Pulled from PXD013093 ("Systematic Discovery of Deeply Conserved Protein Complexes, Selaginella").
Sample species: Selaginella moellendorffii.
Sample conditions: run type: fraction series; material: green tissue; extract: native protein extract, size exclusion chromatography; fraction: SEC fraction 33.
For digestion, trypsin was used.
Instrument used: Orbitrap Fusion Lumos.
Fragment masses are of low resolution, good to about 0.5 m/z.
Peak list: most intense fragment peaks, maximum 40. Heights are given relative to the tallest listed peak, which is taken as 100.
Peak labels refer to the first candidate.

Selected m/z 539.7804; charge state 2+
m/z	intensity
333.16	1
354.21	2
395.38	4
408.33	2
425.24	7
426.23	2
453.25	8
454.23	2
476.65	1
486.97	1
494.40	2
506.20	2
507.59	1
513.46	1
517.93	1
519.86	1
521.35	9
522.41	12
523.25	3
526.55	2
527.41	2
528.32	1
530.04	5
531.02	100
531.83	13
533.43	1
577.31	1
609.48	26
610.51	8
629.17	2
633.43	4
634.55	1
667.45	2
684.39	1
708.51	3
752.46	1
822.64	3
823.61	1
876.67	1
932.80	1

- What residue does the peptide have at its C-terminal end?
  Lysine (K)

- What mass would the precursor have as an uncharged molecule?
  1077.546 Da = 2 × (m/z − 1.00728).

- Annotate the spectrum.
  395.38 → y3+
494.40 → y4+
609.48 → y5+
708.51 → y6+
822.64 → y7+
354.21 → b3-NH3+
453.25 → b4-NH3+
667.45 → b6-NH3+
531.02 → precursor-H2O++
454.23 → b4-NH3+ iso1
610.51 → y5+ iso1
823.61 → y7+ iso1

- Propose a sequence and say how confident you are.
  QQNVDVTFK - 0.99

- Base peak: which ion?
  The peak at m/z 531.02 is the ion precursor-H2O++, which here means the whole peptide after loss of water.